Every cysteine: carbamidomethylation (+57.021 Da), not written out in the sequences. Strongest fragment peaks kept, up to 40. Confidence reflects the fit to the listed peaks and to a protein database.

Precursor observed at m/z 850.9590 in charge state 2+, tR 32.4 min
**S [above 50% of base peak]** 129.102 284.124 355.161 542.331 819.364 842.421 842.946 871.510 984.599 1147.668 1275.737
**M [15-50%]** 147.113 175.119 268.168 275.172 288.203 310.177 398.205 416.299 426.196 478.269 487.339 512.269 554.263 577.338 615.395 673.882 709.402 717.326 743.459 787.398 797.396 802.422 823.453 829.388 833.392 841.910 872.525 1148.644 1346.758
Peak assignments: y1 at 175.119; y2 at 288.203; y3 at 416.299; y4 at 487.339; y5 at 615.395; y6 at 743.459; y7 at 871.510; y8 at 984.599; y9 at 1147.668; y10 at 1275.737; y11 at 1346.758; y11(2+) at 673.882; y12(2+) at 709.402; y14(2+) at 802.422; b3 at 284.124; b4 at 355.161; b5 at 426.196; b6 at 554.263; b7 at 717.326; a5 at 398.205
Peptide call: PADAAQYLQQQAKLR - firm
Mods: none; Formula: C74H121N23O23; Precursor error: +1.7 ppm; Explained intensity: 48%; Cleavages seen: 13 of 14; Neutral mass: 1699.903 Da; Order not shown by the fragments: A2-D3

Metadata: Recorded for this sample: run type: standard. Fragmentation | HCD. Origin: chemical peptide synthesis.